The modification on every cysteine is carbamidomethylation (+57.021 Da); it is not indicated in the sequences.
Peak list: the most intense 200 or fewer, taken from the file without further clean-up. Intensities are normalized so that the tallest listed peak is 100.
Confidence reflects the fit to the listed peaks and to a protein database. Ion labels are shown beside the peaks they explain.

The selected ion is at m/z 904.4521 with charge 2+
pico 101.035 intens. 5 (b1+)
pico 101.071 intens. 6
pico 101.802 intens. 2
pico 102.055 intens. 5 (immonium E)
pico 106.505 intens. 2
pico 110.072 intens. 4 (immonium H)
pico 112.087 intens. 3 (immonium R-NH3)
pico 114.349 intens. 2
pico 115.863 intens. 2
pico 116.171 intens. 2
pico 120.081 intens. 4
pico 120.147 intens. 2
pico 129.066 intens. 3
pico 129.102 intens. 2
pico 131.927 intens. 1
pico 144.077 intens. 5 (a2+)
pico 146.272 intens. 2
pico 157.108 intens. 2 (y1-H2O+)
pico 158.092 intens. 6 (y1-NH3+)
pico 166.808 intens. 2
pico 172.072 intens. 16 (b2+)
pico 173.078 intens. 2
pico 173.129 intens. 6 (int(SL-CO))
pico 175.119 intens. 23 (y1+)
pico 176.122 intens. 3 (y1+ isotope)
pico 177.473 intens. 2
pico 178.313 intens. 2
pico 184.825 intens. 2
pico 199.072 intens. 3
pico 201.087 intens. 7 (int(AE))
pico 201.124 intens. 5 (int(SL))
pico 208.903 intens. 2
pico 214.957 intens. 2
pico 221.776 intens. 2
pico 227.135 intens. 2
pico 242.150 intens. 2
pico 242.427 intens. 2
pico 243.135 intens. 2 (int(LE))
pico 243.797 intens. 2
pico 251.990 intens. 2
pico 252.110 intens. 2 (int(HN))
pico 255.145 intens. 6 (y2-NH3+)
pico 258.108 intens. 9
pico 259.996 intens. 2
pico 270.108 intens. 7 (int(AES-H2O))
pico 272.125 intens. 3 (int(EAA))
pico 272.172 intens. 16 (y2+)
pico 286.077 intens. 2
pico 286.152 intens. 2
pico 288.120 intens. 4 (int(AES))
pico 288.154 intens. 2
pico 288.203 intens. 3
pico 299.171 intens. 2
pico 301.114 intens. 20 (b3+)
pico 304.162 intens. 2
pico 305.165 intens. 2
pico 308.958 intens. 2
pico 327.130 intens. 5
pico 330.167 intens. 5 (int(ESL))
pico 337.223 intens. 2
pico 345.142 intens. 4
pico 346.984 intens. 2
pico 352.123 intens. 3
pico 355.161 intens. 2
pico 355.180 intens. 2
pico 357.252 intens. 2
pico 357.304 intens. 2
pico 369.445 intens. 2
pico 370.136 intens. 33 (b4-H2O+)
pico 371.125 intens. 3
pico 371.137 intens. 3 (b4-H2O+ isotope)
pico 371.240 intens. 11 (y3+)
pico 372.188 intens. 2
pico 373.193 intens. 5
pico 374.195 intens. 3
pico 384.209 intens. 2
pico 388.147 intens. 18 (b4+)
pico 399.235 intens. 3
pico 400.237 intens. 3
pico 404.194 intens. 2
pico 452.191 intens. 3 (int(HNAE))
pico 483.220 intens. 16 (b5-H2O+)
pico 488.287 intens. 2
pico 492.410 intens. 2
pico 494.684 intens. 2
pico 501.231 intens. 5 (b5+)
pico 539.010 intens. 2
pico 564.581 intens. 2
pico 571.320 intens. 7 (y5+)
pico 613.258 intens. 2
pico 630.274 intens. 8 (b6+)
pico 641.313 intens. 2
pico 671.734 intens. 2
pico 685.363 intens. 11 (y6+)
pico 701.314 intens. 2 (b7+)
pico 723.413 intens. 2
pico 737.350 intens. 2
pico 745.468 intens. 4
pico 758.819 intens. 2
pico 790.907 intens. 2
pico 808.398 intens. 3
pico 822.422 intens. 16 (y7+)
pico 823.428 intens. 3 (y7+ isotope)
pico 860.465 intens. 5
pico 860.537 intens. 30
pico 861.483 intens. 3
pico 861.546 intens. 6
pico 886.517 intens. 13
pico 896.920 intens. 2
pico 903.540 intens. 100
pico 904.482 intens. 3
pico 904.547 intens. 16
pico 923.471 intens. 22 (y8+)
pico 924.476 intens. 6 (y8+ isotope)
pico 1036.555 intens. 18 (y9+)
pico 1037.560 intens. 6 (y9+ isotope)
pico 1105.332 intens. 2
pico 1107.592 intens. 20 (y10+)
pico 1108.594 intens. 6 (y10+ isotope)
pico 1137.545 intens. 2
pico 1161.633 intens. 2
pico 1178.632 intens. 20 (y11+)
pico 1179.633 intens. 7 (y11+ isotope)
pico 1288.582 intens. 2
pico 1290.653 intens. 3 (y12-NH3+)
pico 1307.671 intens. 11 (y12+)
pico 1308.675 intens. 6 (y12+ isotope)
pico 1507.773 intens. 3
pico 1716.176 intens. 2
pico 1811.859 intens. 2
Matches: {"(carb)-GAESLEAALTHNAEVPR": 0.99}
Precursor error: +2.0 ppm; Intensity explained: 54%; Bonds covered: 15 of 16; From protein: Arf-GAP with coiled-coil, ANK repeat and PH domain-containing protein 1 (ACAP1, Q15027); Protein positions: 130-146

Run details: Sample: Homo sapiens. Sample conditions: clinical group: histologically normal; time: adult; material: monocytes; extract: basic reversed-phase peptide fractionation; method: basic reversed-phase fractionation, LTQ Orbitrap Velos; fraction: 15. Enzymatic digestion was performed using trypsin. Fragmentation = HCD.